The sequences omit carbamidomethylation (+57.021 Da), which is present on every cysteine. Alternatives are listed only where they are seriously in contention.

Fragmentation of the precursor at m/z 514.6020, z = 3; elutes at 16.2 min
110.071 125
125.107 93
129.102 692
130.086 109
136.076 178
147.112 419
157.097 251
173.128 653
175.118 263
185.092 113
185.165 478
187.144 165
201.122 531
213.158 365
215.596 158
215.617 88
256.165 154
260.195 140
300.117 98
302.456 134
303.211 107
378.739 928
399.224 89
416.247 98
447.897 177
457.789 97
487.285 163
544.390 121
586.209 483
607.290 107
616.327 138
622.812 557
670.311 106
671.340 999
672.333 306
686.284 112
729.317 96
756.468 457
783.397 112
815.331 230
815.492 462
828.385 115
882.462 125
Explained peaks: 147.112 y(1) +K, 303.211 y(2) +R, 544.390 y(4) +KI, 756.468 y(6) +PD, 378.739 y(6)^2+, 622.812 y(11)^2+, 671.340 y(12)^2+ +P, 447.897 y(12)^3+, 201.122 b(2) +LS, 129.102 y(1)-18, 130.086 y(1)-17, 173.128 a(2), 157.097 int SP-28, 185.092 int SP, 300.117 int PSD, 586.209 int PSDNGD
Putative IDs:
#1 LSPSDNGDPDKIRK: very likely, 90%
Modified residues: none
Molecular formula: C64H108N20O24
Monoisotopic mass: 1540.7845 Da
Precursor mass error: -0.2 ppm
Intensity explained: 59%
Cleavages seen: 6 of 13
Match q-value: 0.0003
Source protein: NADP-dependent oxidoreductase domain-containing protein (100121124, A0A7M7H2X1)
Residues: 83-96
Taxon: Nasonia vitripennis
Precursor neutral mass: 1540.784 Da
Residues the ladder does not order: L1-S2, S4-D8, P9-D10, K11-I12

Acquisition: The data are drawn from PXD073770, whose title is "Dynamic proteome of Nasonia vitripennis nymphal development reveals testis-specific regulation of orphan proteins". Sample species: Nasonia vitripennis. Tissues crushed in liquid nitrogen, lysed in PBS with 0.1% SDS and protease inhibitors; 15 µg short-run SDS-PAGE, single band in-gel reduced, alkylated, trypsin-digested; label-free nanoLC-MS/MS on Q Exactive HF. Digestion: trypsin. The mass spectrometer was Q Exactive HF.